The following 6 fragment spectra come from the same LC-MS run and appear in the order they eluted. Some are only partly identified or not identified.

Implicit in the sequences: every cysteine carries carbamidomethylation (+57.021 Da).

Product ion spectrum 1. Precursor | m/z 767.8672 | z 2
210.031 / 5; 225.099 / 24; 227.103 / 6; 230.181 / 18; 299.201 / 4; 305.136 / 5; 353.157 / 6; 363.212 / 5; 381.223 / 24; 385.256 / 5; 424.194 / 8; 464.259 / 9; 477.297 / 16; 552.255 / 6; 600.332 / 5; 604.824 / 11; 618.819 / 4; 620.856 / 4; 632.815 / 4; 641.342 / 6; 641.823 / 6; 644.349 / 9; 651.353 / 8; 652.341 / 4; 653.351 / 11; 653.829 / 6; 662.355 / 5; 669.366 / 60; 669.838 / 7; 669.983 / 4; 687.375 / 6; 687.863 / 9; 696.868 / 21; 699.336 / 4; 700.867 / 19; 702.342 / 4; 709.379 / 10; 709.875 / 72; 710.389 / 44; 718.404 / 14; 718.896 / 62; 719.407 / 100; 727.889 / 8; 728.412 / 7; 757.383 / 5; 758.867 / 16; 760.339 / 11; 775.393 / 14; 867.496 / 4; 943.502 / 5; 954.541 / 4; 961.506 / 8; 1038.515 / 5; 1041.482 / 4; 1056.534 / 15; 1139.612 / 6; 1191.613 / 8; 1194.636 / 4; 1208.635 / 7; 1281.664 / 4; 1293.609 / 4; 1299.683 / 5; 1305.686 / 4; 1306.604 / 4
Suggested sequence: HSAGLT[Phospho]K[Label:2H(4)]GM[Oxidation]HAYR[Label:13C(6)]
Confidence in the match: uncertain, 55%
Other possibilities: HSAGLTK[Label:2H(4)]GM[Oxidation]HAY[Phospho]R[Label:13C(6)] [outside chance, 5%]
Annotated peaks (best match): {"225.099": "b2", "353.157": "b4", "699.336": "y5", "758.867": "precursor-H2O 2+", "1293.609": "y11-NH3", "1299.683": "y12-H3PO4"}

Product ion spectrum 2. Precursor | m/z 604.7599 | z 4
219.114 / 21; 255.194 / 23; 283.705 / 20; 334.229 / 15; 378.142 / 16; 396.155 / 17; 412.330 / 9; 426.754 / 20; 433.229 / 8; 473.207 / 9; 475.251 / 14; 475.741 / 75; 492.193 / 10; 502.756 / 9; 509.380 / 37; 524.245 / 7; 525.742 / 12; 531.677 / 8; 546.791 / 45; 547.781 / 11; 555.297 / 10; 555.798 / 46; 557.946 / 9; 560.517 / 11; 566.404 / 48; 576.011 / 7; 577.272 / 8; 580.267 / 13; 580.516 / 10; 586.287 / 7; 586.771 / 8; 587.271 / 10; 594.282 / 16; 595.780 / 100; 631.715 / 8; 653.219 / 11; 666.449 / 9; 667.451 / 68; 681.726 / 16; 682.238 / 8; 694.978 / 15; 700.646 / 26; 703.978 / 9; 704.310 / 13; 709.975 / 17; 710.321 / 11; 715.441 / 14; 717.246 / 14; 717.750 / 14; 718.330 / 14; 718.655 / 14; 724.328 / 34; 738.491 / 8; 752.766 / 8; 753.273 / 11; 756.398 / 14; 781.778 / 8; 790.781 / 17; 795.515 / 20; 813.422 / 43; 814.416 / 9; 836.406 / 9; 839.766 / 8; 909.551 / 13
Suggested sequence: FAS[Phospho]DDEHDEHDENGATGPVK[Label:2H(4)]R[Label:13C(6)]
Confidence in the match: probable, 90%
Mass error: +3.9 ppm; Matched intensity: 30%; From protein: Lupus La protein (SSB, P05455)
Annotated peaks: {"219.114": "b2", "255.194": "y4 2+", "283.705": "y5 2+", "334.229": "y6 2+", "412.330": "y3", "509.380": "y4", "557.946": "y15 3+", "566.404": "y5", "580.267": "precursor-H3PO4 4+", "580.516": "precursor-H3PO4 4+ M+1", "667.451": "y6", "738.491": "y7", "790.781": "b14-H3PO4 2+", "795.515": "y8", "836.406": "y15 2+", "839.766": "b14 2+", "909.551": "y9"}

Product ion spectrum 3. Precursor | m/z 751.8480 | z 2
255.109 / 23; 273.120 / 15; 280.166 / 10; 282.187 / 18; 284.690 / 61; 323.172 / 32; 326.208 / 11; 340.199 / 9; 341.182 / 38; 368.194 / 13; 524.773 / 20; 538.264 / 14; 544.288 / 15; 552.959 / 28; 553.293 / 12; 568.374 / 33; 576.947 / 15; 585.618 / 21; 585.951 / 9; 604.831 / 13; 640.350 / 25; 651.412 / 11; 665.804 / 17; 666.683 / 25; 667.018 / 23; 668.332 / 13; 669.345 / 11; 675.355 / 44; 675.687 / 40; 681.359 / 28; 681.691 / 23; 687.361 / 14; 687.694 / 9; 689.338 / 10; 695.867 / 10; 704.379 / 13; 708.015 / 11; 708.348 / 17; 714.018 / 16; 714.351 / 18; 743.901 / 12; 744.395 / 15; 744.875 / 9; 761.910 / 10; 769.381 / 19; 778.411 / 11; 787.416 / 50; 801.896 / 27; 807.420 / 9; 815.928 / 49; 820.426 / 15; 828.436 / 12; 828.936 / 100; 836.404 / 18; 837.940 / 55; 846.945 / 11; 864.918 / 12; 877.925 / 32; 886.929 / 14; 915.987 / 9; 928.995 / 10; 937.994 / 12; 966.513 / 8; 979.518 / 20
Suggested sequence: TAPSS[Phospho]PLTSPSDTR[Label:13C(6)]
Confidence in the match: uncertain, 55%
Annotated peaks: {"282.187": "y2", "524.773": "y10-H3PO4 2+", "665.804": "y12 2+", "668.332": "y6", "769.381": "y7", "979.518": "y9"}

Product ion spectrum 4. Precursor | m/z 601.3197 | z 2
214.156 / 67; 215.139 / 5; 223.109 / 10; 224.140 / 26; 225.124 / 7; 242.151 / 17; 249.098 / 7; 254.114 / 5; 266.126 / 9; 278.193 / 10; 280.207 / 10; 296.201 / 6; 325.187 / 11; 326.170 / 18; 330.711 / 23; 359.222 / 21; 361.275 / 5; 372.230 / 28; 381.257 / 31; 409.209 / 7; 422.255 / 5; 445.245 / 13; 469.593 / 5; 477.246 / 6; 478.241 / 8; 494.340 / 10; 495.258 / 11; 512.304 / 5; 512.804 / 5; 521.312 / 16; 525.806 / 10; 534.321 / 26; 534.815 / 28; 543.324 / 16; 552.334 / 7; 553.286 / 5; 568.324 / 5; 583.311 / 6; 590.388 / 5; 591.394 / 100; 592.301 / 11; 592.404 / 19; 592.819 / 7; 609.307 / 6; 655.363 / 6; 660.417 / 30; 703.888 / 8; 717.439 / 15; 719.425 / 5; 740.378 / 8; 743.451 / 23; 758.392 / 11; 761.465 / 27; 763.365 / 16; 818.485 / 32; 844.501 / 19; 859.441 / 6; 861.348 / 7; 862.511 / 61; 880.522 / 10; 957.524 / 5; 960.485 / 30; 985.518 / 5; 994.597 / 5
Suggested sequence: QITTS[Phospho]PITVR[Label:13C(6)]
Confidence in the match: secure, 99%
Mass error: +3.1 ppm; Matched intensity: 52%; From protein: Serine/threonine-protein kinase LATS1 (LATS1, O95835)
Annotated peaks: {"214.156": "a2", "215.139": "internal-IT", "224.140": "b2-H2O", "225.124": "b2-NH3", "242.151": "b2", "280.207": "y2", "296.201": "y5 2+", "325.187": "b3-H2O", "326.170": "b3-NH3", "330.711": "y6-H3PO4 2+", "381.257": "y3", "494.340": "y4", "552.334": "precursor-H3PO4 2+", "591.394": "y5", "660.417": "y6-H3PO4", "740.378": "y6-H2O", "758.392": "y6", "761.465": "y7-H3PO4", "859.441": "y7", "862.511": "y8-H3PO4", "960.485": "y8"}

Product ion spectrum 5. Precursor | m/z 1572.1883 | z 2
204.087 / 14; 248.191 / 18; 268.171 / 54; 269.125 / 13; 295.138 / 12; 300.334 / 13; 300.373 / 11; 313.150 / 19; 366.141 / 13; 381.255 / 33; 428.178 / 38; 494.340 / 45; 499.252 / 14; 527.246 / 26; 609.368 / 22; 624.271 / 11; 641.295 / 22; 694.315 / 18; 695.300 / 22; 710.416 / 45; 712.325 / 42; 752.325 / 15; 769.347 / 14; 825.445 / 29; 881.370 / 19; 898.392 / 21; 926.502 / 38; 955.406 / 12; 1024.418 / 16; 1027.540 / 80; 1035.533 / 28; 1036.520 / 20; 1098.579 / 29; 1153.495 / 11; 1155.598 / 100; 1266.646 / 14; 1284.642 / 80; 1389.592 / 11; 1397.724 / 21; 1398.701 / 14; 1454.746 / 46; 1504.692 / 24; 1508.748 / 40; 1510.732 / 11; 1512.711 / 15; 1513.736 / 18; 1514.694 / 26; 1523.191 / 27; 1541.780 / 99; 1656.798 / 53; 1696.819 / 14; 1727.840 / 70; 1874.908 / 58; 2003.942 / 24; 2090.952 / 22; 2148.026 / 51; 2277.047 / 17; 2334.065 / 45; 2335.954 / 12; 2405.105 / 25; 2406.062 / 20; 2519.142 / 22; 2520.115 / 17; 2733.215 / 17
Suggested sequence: TT[Phospho]QDVNAGEGSEFADSGIEGATTDTDLLSR[Label:13C(6)]
Confidence in the match: favoured, 65%
Other possibilities: T[Phospho]TQDVNAGEGSEFADSGIEGATTDTDLLSR[Label:13C(6)] [outside chance, 35%]
From protein: Rho guanine nucleotide exchange factor TIAM1 (TIAM1, Q13009)
Annotated peaks (best match): {"268.171": "y2", "313.150": "b3-H3PO4", "381.255": "y3", "428.178": "b4-H3PO4", "494.340": "y4", "527.246": "b5-H3PO4", "609.368": "y5", "641.295": "b6-H3PO4", "710.416": "y6", "712.325": "b7-H3PO4", "769.347": "b8-H3PO4", "825.445": "y7", "898.392": "b9-H3PO4", "926.502": "y8", "955.406": "b10-H3PO4", "1027.540": "y9", "1098.579": "y10", "1155.598": "y11", "1266.646": "y12-H2O", "1284.642": "y12", "1389.592": "b14-H3PO4", "1397.724": "y13", "1454.746": "y14", "1523.191": "precursor-H3PO4 2+", "1541.780": "y15", "1656.798": "y16", "1727.840": "y17", "1874.908": "y18", "2003.942": "y19", "2148.026": "y21", "2277.047": "y22", "2334.065": "y23", "2335.954": "b24-H3PO4", "2405.105": "y24", "2519.142": "y25", "2733.215": "y27"}

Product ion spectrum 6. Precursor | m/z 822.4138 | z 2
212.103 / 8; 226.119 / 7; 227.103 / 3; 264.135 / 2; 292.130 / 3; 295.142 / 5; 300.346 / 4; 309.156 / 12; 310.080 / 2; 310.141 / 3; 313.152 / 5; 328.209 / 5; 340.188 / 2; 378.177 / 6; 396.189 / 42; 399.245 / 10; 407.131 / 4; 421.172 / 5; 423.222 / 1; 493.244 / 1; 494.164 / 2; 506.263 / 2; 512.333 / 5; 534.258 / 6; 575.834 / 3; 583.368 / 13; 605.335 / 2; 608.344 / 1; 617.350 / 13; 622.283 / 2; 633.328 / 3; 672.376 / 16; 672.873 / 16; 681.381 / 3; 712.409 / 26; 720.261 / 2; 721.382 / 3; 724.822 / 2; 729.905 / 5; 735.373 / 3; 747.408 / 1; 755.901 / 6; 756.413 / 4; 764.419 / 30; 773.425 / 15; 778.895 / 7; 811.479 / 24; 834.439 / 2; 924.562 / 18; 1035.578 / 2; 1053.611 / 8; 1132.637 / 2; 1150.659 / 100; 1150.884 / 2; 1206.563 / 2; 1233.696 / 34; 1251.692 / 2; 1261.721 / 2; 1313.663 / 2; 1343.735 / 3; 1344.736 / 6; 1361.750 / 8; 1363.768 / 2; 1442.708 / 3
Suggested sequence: SPQT[Phospho]PELVEALAFR[Label:13C(6)]
Confidence in the match: secure, 99%
Mass error: +4.1 ppm; Matched intensity: 71%; From protein: Constitutive coactivator of PPAR-gamma-like protein 1 (FAM120A, Q9NZB2)
Annotated peaks: {"226.119": "internal-PQ", "227.103": "internal-PE", "295.142": "b3-H2O", "310.080": "internal-QT[Phospho]", "313.152": "b3", "328.209": "y2", "340.188": "internal-PEL", "396.189": "b4-H3PO4", "399.245": "y3", "407.131": "internal-PQT[Phospho]", "493.244": "b5-H3PO4", "494.164": "b4", "512.333": "y4", "575.834": "y10 2+", "583.368": "y5", "617.350": "y11-H3PO4 2+", "622.283": "b6-H3PO4", "681.381": "y12-H3PO4 2+", "712.409": "y6", "720.261": "b6", "729.905": "y13-H3PO4 2+", "735.373": "b7-H3PO4", "773.425": "precursor-H3PO4 2+", "778.895": "y13 2+", "811.479": "y7", "834.439": "b8-H3PO4", "924.562": "y8", "1053.611": "y9", "1132.637": "y10-H2O", "1150.659": "y10", "1233.696": "y11-H3PO4", "1313.663": "y11-H2O", "1361.750": "y12-H3PO4", "1442.708": "y12-NH3"}

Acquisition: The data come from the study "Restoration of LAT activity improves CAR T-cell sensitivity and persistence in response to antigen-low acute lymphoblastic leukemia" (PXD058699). Organism: Homo sapiens. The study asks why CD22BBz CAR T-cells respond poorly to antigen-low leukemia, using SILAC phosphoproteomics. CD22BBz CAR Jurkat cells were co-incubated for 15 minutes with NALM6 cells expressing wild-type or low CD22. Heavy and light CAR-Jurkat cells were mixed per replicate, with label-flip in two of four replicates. Sample details: strain: Jurkat (CD22BBz CAR clone) co-incubated with NALM6; material: cells; time: 15 min co-incubation; extract: phosphopeptides (TiO2 and Fe-NTA enrichment); fraction: high pH fraction 11. Cleavage enzyme: trypsin. The instrument was Q Exactive HF-X, and the fragmentation method was HCD.